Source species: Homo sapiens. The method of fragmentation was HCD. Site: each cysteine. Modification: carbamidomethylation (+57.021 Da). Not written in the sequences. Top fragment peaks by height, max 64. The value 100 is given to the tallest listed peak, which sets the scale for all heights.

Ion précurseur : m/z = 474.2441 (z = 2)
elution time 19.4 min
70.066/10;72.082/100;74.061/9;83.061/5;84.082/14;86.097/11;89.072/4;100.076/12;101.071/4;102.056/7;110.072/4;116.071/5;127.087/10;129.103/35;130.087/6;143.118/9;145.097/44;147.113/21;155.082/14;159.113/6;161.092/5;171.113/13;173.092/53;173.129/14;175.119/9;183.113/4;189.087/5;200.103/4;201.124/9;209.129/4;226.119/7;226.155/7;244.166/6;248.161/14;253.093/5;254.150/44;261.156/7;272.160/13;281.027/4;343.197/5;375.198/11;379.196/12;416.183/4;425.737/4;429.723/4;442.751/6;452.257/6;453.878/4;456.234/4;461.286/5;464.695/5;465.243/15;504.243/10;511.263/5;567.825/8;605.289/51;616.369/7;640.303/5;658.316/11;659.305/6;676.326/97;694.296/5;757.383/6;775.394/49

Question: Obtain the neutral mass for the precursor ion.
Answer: 946.474 Da, the result of (m/z minus 1.00728) times 2.

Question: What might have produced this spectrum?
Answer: ATVATENNK (99%)

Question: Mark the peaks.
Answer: 147.113 (y1), 261.156 (y2), 375.198 (y3), 504.243 (y4), 605.289 (y5), 676.326 (y6), 775.394 (y7), 173.092 (b2), 272.160 (b3), 343.197 (b4), 129.103 (y1-H2O), 130.087 (y1-NH3), 658.316 (y6-H2O), 659.305 (y6-NH3), 757.383 (y7-H2O), 379.196 (y7-H2O^2+), 429.723 (y8-H2O^2+), 155.082 (b2-H2O), 254.150 (b3-H2O), 145.097 (a2), 244.166 (a3), 465.243 (parent-H2O^2+), 143.118 (VA-CO internal), 171.113 (VA internal), 173.129 (TV-CO internal), 183.113 (TV-H2O internal), 201.124 (TV internal), 72.082 (V immonium), 74.061 (T immonium), 84.082 (K-NH3 immonium), 102.056 (E immonium)

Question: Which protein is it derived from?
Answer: E3 ubiquitin-protein ligase UBR5 (UBR5, O95071), residues 434 to 442.

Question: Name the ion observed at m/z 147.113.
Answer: The peak at m/z 147.113 is the ion y1, which here means the last residue (K), charge 1+.